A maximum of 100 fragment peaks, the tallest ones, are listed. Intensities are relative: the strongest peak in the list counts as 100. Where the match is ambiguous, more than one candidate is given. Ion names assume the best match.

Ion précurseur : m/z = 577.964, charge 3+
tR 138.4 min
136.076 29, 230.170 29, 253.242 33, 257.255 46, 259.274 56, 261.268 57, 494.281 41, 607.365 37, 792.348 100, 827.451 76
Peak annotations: 792.348 = y6; 494.281 = b2; 607.365 = b3; 827.451 = b5; 136.076 = Y immonium; 230.170 = whole tag
Candidates:
#1 (tmt)-YTLYGIPC(cam)TVC(cam)R (strong, 90%)
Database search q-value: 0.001
Observed mass: 1730.870 Da
Residues the ladder does not order: Y1-T2, Y4-G5, P7-R12

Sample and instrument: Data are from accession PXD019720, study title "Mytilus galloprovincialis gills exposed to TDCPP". Sample: Mytilus galloprovincialis. The sample: run type: fraction series; material: gills; mixed conditions: control, solvent control (acetone) and TDCPP 10 µg/L at 7 and 28 days; extract: high pH reversed-phase peptide fraction; fraction: fraction 7. Protein digestion was performed with trypsin. Recorded on LTQ Orbitrap Elite.